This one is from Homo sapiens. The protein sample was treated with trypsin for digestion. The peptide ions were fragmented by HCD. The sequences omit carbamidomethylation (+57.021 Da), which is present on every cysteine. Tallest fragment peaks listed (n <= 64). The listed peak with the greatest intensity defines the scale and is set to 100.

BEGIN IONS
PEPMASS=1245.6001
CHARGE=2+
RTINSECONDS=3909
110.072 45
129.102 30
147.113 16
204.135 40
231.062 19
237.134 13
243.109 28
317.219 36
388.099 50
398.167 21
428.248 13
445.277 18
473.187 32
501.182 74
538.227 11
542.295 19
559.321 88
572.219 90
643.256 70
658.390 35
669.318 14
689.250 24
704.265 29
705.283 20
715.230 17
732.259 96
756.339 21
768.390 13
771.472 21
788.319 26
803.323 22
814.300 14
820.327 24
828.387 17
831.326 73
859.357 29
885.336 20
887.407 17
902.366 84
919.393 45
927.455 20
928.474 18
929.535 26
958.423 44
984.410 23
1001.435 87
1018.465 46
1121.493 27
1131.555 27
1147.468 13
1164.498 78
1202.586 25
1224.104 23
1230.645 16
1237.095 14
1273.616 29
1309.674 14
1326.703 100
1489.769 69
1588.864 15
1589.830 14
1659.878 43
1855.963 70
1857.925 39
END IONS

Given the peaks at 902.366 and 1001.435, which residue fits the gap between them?
With a residue mass of 99.068, valine (V) matches the gap of 99.069.

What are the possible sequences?
(carb)-YESGDHVAVYPANDSALVNQLGK
Conf.: 99%

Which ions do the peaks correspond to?
imm. H	110.07
y1-18	129.10
y1	147.11
y2	204.14
internal-HV	237.13
internal-NQ	243.11
y3	317.22
internal-PAND	398.17
y4-17	428.25
y4	445.28
y5-17	542.30
y5	559.32
y6	658.39
a6	704.27
b6	732.26
y7	771.47
b7	831.33
b8	902.37
y9	929.54
b9	1001.44
b10	1164.50
parent-17(2+)	1237.10
y13-17	1309.67
y13	1326.70
y14	1489.77
y16	1659.88